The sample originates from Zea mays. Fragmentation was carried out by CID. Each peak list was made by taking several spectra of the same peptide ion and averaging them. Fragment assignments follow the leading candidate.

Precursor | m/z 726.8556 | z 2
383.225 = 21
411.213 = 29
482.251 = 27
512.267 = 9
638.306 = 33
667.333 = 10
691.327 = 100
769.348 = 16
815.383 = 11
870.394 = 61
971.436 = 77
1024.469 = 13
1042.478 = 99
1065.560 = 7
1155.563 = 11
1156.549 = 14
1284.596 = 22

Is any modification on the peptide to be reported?
No modifications to list.

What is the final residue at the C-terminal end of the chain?
Lysine (K)

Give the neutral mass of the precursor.
Neutral mass: 1451.697 Da; formula: (m/z − 1.00728) × 2.

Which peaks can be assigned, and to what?
383.225 (a4); 411.213 (b4); 482.251 (b5); 512.267 (internal-PELAT); 638.306 (y5); 691.327 (y12^2+); 769.348 (y6); 815.383 (b8); 870.394 (y7); 971.436 (y8); 1024.469 (y9-H2O); 1042.478 (y9); 1155.563 (y10); 1156.549 (y10 13C); 1284.596 (y11)

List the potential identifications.
APELATTMQEFSK (confidence 0.99)